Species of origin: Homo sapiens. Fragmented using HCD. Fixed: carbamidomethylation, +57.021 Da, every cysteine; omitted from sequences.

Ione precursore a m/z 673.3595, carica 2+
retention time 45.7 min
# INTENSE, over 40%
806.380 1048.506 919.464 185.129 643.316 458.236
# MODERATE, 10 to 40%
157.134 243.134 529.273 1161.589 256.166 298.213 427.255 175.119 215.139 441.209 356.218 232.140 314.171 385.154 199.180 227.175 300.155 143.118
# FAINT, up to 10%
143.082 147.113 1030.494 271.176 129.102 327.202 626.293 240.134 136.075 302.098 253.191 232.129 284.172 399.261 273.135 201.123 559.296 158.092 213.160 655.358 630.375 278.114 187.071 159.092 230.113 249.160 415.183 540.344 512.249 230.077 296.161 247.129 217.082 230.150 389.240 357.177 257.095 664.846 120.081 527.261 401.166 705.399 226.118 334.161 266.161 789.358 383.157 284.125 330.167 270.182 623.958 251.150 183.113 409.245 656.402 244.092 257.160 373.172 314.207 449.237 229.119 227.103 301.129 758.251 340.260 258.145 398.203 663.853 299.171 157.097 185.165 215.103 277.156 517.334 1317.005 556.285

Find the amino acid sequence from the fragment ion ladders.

Precursor (2+) at m/z 673.3595: neutral mass 1344.704 Da.

y series, read from the C-terminus, beginning at water plus a proton (19.018):
y1 175.119: +156.101 = R
y2 232.140: +57.021 = G
y4 458.236: +226.096 = perhaps E + P (order unknown)
y5 529.273: +71.037 = A
y6 643.316: +114.043 = N
y7 806.380: +163.064 = Y
y8 919.464: +113.084 = L/I
y9 1048.506: +129.042 = E
y10 1161.589: +113.083 = L/I
From the last y ion up to MH+: 184.12 = perhaps A + L/I (order unknown)

b ladder, starting at 1.007 for a proton, read from the N-terminus:
b2 185.129: +184.122 = perhaps A + L/I (order unknown)
b3 298.213: +113.084 = L/I
b4 427.255: +129.042 = E
b5 540.344: +113.089 = L/I

Result: [184.122]LELYNA[226.096]GR, incomplete where a mass is shown. I and L are not distinguished.

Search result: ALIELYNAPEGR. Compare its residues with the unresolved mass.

The gap of 184.122 is AL, calculated 184.121.
The gap of 226.096 is PE, calculated 226.095.
Its calculated mass is 1344.704 Da, and the precursor gives 1344.704.

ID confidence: 99%
Identified fragments: 136.08 is immonium Y, 157.13 is a2, 158.09 is y1-NH3, 175.12 is y1, 185.13 is b2, 187.07 is int. EG, 199.18 is int. LI-CO, 215.14 is int. IE-CO, 227.10 is int. PE, 227.18 is int. LI, 232.14 is y2, 243.13 is int. IE, 249.16 is int. LY-CO, 277.16 is int. LY, 278.11 is int. YN, 284.13 is int. PEG, 298.21 is b3, 356.22 is int. LIE, 399.26 is a4, 409.25 is b4-H2O, 427.26 is b4, 441.21 is y4-NH3, 458.24 is y4, 512.25 is y5-NH3, 529.27 is y5, 540.34 is b5, 626.29 is y6-NH3, 643.32 is y6, 664.85 is parent-NH3²⁺, 789.36 is y7-NH3, 806.38 is y7, 919.46 is y8, 1030.49 is y9-H2O, 1048.51 is y9, 1161.59 is y10